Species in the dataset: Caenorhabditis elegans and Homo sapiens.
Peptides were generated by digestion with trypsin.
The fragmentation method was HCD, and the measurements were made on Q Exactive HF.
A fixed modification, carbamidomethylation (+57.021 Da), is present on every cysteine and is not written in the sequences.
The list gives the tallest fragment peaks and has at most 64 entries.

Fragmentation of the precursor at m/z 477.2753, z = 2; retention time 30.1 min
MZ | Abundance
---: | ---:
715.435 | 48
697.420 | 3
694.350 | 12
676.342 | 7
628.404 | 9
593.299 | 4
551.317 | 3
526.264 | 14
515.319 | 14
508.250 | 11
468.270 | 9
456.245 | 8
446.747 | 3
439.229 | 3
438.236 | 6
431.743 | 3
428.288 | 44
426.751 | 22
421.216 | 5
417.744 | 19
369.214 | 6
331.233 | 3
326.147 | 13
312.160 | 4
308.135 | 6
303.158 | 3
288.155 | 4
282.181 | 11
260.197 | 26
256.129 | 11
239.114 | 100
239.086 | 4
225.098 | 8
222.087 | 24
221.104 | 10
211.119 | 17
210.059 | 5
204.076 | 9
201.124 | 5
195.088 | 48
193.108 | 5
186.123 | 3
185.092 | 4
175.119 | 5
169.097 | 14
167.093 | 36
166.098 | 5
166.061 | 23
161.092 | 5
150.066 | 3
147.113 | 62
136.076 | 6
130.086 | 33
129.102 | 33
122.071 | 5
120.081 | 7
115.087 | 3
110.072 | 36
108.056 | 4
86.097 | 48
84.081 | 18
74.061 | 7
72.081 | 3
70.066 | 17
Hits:
1. THSLSPALK | 0.99
Formula: C42H72N12O13
Mass error: +2.0 ppm
Matched intensity: 76%
Bonds covered: 8 of 8
Protein: Probable voltage-dependent anion-selective channel (vdac-1, Q21752)
Protein positions: 248-256
Protein's organism: Caenorhabditis elegans
Termini: one end was not made by the enzyme
Peaks accounted for: 70.066 (immonium P), 74.061 (a1), 84.081 (immonium K-NH3), 86.097 (immonium L/I), 110.072 (immonium H), 129.102 (y1-H2O), 130.086 (y1-NH3), 147.113 (y1), 169.097 (int PA), 185.092 (int SP), 201.124 (int SL), 211.119 (a2), 221.104 (b2-H2O), 225.098 (int HS), 239.114 (b2), 256.129 (int SPA), 260.197 (y2), 282.181 (int PAL), 288.155 (int SLS), 303.158 (b6-H2O²⁺), 308.135 (b3-H2O), 312.160 (b6²⁺), 326.147 (b3), 331.233 (y3), 369.214 (int LSPA), 417.744 (y8-H2O²⁺), 421.216 (b4-H2O), 426.751 (y8²⁺), 428.288 (y4), 439.229 (b4), 468.270 (prec-H2O²⁺), 508.250 (b5-H2O), 515.319 (y5), 526.264 (b5), 628.404 (y6), 676.342 (b7-H2O), 694.350 (b7), 697.420 (y7-H2O), 715.435 (y7)